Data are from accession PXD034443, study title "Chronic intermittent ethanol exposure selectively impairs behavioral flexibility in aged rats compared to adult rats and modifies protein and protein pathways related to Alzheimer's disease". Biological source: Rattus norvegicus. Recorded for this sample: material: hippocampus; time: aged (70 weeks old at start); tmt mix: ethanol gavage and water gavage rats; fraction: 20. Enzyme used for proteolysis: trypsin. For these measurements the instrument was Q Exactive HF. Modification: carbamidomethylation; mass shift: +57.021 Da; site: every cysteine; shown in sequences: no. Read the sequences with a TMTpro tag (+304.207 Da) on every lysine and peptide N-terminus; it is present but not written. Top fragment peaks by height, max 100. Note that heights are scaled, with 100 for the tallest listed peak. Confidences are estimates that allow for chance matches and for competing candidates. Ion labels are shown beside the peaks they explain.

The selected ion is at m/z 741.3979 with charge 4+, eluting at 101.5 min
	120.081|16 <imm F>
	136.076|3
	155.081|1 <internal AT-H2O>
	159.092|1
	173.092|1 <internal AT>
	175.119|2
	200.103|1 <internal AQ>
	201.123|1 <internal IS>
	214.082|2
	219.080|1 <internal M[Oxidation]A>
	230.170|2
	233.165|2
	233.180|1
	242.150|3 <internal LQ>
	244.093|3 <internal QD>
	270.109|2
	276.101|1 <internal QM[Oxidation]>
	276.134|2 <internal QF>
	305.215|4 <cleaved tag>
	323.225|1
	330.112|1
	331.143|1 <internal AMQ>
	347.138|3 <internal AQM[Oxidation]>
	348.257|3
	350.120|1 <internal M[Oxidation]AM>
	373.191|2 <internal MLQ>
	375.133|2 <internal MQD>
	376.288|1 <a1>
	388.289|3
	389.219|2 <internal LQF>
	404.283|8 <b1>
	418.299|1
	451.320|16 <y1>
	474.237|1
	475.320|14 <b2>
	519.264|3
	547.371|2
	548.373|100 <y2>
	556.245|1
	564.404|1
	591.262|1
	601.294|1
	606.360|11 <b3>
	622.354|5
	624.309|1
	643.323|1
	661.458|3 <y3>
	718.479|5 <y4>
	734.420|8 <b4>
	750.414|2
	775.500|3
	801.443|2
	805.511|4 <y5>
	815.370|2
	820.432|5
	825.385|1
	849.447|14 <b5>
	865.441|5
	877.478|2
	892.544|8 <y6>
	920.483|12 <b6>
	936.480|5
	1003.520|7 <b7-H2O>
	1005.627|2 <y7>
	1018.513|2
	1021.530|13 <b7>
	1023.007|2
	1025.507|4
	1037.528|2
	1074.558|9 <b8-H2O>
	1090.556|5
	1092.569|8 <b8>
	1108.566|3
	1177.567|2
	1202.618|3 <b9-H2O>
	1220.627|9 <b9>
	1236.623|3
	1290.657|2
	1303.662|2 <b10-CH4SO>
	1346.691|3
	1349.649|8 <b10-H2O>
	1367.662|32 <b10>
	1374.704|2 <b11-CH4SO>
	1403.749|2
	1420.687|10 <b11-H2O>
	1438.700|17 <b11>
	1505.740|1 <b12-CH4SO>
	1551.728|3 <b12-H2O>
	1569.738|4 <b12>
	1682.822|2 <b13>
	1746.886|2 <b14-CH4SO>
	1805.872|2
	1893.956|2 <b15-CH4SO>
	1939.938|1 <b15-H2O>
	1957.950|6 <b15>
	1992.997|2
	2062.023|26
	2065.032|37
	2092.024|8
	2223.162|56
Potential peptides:
1) VAMQDATAQM[Oxidation]AMLQFISSGLPK, firm, 98%
PTMs: oxidation on M10; Bonds covered: 20 of 21; Measured neutral mass: 2961.562 Da; Order not fixed by the main ion series: Q14-F15